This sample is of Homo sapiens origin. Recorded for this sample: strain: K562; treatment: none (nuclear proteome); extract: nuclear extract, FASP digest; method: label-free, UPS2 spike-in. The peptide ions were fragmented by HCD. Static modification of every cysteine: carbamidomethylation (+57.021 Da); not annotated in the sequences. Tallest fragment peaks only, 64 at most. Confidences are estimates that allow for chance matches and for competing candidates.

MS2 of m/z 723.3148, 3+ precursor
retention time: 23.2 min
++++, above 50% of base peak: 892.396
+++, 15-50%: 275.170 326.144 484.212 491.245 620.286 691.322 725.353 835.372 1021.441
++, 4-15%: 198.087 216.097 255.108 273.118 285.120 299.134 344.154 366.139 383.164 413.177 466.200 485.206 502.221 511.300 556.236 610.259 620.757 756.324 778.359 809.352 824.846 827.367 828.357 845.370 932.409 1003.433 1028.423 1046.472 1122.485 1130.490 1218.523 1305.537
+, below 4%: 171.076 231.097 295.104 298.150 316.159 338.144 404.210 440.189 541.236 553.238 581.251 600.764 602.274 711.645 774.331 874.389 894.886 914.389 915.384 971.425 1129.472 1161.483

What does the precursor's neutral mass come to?
That works out to 2166.923 Da: (m/z − 1.00728) × 3.

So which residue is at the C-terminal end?
Lysine, i.e. K.

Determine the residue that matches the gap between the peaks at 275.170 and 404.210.
The difference is 129.040, which corresponds to glutamate (E), residue mass 129.043.

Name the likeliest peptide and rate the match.
AGSGAGTGGGTASGGTEGGSAESEGAK
Confidence: 99%
Alternative assignments: none close

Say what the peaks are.
275.170 y3
404.210 y4
491.245 y5
620.286 y6
691.322 y7
778.359 y8
835.372 y9
892.396 y10
1021.441 y11
1122.485 y12
216.097 b3
273.118 b4
344.154 b5
502.221 b7
774.331 b11
845.370 b12
932.409 b13
602.274 y6-H2O
874.389 y10-H2O
1003.433 y11-H2O
553.238 y12-NH3^2+
581.251 y13-H2O^2+
1218.523 y14-H2O
610.259 y14-NH3^2+
1305.537 y15-H2O
824.846 y20-H2O^2+
198.087 b3-H2O
255.108 b4-H2O
326.144 b5-H2O
383.164 b6-H2O
484.212 b7-H2O
541.236 b8-H2O
756.324 b11-H2O
827.367 b12-H2O
914.389 b13-H2O
1129.472 b16-H2O
316.159 a5
231.097 internal-TE
915.384 b13-H2O M+1